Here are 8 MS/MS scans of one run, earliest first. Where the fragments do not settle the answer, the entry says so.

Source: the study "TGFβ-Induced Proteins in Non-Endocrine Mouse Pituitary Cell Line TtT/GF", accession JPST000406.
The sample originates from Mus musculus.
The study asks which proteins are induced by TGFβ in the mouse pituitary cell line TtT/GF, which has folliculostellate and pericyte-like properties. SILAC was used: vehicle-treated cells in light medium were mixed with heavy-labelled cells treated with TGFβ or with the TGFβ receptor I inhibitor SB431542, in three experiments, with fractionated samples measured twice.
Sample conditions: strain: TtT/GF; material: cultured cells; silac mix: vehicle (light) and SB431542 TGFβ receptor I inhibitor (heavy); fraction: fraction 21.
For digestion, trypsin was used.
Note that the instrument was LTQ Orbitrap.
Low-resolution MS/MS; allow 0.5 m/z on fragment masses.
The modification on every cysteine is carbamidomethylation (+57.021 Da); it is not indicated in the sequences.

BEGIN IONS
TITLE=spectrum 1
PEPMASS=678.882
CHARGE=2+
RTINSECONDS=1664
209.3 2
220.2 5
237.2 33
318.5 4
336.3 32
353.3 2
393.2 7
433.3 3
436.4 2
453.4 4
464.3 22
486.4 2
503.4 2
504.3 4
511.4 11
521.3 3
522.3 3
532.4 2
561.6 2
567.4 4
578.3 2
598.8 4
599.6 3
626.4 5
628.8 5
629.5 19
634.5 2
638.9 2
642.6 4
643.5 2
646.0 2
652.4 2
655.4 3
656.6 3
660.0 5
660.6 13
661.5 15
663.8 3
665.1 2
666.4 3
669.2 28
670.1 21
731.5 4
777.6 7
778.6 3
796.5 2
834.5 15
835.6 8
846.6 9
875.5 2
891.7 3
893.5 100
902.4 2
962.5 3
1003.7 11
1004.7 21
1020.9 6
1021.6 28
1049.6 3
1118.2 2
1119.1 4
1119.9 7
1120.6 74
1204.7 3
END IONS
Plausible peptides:
1) VHVQPAVDTSGIK(+6.02) (firm)
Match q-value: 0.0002; Taxon: Mus musculus; Observed mass: 1355.749 Da
Peak labels:
209.3: a2
237.2: b2
336.3: b3
393.2: y4-NH3
436.4: a4
464.3: b4
511.4: y5 or y10++
626.4: y6
629.5: y12++
731.5: b7
796.5: y8
846.6: b8
875.5: y9-H2O
893.5: y9
1021.6: y10
1120.6: y11
1204.7: b12

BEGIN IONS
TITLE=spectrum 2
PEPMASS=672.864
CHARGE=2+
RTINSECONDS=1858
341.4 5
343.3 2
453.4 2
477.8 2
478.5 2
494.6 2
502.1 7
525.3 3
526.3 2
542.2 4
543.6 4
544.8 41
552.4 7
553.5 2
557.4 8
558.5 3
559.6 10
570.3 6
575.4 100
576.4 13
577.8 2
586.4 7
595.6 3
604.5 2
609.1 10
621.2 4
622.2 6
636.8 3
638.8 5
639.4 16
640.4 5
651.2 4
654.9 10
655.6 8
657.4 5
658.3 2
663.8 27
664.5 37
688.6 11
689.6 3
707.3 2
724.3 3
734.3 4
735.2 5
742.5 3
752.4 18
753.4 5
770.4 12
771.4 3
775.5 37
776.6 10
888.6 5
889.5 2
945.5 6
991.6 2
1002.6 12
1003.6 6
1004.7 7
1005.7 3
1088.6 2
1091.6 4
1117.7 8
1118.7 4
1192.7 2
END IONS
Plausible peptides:
1) GAVDGGLSIPHSTK(+6.02) (firm)
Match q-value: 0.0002; Taxon: Mus musculus; Observed mass: 1343.713 Da
Peak labels:
341.4: y3
343.3: b4
552.4: b7-H2O
553.5: b7-H2O 13C
557.4: y5-H2O
558.5: y5-H2O 13C
559.6: y11++
570.3: b7
575.4: y5
576.4: y5 13C
609.1: y12++
639.4: b8-H2O
640.4: b8-H2O 13C
657.4: b8
658.3: b8 13C
663.8: p-H2O++
688.6: y6
689.6: y6 13C
742.5: a9
752.4: b9-H2O
753.4: b9-H2O 13C
770.4: b9
771.4: b9 13C
775.5: y7
776.6: y7 13C
888.6: y8
889.5: y8 13C
945.5: y9
1002.6: y10
1003.6: y10 13C
1004.7: b11
1005.7: b11 13C
1091.6: b12
1117.7: y11
1118.7: y11 13C
1192.7: b13

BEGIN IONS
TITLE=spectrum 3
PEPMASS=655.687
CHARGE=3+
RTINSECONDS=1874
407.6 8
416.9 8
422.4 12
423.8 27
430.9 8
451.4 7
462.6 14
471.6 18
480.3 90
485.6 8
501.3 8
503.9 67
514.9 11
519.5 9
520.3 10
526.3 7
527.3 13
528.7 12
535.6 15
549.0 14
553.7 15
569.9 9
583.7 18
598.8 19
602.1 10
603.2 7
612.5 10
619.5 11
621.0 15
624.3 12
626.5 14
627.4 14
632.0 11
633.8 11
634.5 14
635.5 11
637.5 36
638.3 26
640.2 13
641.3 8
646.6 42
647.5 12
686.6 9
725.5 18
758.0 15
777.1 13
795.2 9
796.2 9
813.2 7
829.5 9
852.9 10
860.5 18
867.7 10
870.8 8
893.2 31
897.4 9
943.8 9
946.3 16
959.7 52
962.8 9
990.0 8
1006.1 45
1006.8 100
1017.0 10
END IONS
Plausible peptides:
1) R(+6.02)QEQIQAVPIANCQAAR(+6.02) (tentative)
Observed mass: 1964.039 Da
Peak labels:
430.9: b7++
451.4: y4
480.3: b8++
503.9: y9++
553.7: y10++
621.0: b11++
725.5: y6
758.0: b13++
813.2: b14-H2O++
860.5: b7
893.2: b16++
959.7: b8
1006.8: y9

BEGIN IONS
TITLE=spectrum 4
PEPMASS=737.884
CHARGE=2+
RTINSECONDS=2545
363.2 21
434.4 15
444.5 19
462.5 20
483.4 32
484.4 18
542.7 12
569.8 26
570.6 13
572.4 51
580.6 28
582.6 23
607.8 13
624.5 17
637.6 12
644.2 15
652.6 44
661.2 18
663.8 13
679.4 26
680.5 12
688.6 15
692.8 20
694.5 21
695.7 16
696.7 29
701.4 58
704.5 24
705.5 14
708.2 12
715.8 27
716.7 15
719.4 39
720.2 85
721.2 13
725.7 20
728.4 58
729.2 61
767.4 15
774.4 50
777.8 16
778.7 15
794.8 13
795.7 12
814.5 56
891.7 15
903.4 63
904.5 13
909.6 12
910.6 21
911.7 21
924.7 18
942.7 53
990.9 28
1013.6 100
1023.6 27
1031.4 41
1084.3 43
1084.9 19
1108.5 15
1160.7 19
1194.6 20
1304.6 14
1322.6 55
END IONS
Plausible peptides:
1) VAGYAAQLEQYQK(+6.02) (firm)
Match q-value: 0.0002; Taxon: Mus musculus; Observed mass: 1473.753 Da
Peak labels:
363.2: a4
434.4: a5
572.4: y4
624.5: y10++
661.2: b7
688.6: y12++
701.4: y5
729.2: p-H2O++
774.4: b8
814.5: y6
903.4: b9
904.5: b9 13C
942.7: y7
1013.6: y8
1031.4: b10
1084.3: y9
1194.6: b11
1304.6: y11 or b12-H2O
1322.6: b12

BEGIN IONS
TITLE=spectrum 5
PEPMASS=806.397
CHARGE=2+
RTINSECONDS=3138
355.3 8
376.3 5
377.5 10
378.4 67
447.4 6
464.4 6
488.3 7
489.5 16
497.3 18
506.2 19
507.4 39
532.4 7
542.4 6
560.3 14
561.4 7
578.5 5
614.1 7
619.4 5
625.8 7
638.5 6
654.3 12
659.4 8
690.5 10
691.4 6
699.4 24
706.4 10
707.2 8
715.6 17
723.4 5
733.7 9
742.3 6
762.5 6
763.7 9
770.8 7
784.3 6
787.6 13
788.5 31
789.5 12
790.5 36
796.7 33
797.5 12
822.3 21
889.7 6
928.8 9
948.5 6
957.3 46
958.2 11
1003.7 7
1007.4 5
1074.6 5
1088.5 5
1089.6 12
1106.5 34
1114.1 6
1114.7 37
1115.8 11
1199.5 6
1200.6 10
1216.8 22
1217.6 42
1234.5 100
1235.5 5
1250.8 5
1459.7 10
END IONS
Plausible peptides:
1) DVFSCNVGNLQPGAK(+6.02) (firm)
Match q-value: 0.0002; Taxon: Mus musculus; Observed mass: 1610.779 Da
Peak labels:
378.4: y4
488.3: y5-H2O
506.2: y5
619.4: y6
625.8: y12++
690.5: y13-H2O++
699.4: y13++
706.4: b6-NH3
723.4: b6
790.5: y8
822.3: b7
889.7: y9
1003.7: y10
1088.5: b10-H2O
1089.6: b10-NH3
1106.5: b10
1217.6: b11-NH3
1234.5: b11
1235.5: b11 13C
1250.8: y12
1459.7: b14

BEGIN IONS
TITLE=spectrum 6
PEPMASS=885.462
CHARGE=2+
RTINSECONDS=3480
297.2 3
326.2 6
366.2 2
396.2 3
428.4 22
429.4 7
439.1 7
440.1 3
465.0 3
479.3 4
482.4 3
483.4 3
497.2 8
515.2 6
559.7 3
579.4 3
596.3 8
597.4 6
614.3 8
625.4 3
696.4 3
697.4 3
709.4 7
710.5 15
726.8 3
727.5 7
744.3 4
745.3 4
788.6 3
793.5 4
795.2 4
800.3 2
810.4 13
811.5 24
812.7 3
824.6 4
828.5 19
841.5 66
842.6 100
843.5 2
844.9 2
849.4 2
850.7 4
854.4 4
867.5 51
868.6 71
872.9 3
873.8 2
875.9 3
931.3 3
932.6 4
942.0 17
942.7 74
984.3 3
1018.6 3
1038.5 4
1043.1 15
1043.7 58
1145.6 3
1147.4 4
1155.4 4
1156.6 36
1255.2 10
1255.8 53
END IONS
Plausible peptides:
1) EANSIVITPGYGLCAAK(+6.02) (good)
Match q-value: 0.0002; Taxon: Mus musculus; Observed mass: 1768.909 Da
Peak labels:
297.2: b3-H2O
497.2: b5-H2O
515.2: b5
596.3: b6-H2O
614.3: b6
625.4: y6
709.4: b7-H2O
710.5: b7-NH3
727.5: b7
788.6: y7
810.4: b8-H2O
811.5: b8-NH3
828.5: b8
942.7: y9
1043.7: y10
1145.6: b11
1156.6: y11
1255.8: y12

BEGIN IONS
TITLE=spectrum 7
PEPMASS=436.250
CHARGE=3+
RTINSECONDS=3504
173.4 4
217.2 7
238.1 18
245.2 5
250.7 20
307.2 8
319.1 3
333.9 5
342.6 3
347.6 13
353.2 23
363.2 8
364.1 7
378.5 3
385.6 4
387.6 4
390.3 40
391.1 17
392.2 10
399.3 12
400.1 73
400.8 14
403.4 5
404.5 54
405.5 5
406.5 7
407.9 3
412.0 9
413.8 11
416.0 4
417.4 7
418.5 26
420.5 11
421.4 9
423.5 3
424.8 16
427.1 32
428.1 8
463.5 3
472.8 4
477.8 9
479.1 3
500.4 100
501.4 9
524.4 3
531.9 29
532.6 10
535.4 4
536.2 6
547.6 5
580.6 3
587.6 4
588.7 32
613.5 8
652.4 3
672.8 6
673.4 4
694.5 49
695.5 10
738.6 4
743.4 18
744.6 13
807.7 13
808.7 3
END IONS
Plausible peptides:
1) MLK(+6.02)PAFIFDGR(+6.02) (firm)
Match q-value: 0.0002; Taxon: Mus musculus; Observed mass: 1305.728 Da
Peak labels:
217.2: a2
238.1: y2
245.2: b2
250.7: y4++
307.2: y5++
347.6: b6++
353.2: y3
404.5: b7++
477.8: b8++
500.4: y4
501.4: y4 13C
531.9: y9++
535.4: b9++
547.6: b5
588.7: y10++
613.5: y5
694.5: b6
695.5: b6 13C
743.4: y6-NH3
807.7: b7
808.7: b7 13C

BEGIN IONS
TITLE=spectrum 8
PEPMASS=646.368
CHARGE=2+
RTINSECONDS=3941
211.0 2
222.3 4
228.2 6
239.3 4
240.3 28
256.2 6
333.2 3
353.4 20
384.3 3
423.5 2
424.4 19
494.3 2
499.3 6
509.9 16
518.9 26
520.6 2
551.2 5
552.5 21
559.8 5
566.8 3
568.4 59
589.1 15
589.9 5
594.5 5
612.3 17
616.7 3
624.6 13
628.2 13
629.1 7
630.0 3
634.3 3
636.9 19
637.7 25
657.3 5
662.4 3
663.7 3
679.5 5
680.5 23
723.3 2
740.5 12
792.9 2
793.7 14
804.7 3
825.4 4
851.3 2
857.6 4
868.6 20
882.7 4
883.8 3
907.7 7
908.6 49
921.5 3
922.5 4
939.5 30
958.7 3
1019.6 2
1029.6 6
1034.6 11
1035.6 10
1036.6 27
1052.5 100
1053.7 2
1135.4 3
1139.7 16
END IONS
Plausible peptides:
1) GVVQDLQQAISK(+6.02) (firm)
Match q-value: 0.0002; Taxon: Mus musculus; Observed mass: 1290.721 Da
Peak labels:
222.3: y2-H2O
228.2: a3
240.3: y2
256.2: b3
353.4: y3
384.3: b4
424.4: y4
499.3: b5
509.9: y9-H2O++
518.9: y9++
552.5: y5
568.4: y10++
594.5: b6-H2O
637.7: p-H2O++
680.5: y6
740.5: b7
793.7: y7
868.6: b8
908.6: y8
939.5: b9
1019.6: y9-NH3
1034.6: b10-H2O
1036.6: y9
1052.5: b10
1053.7: b10 13C
1139.7: b11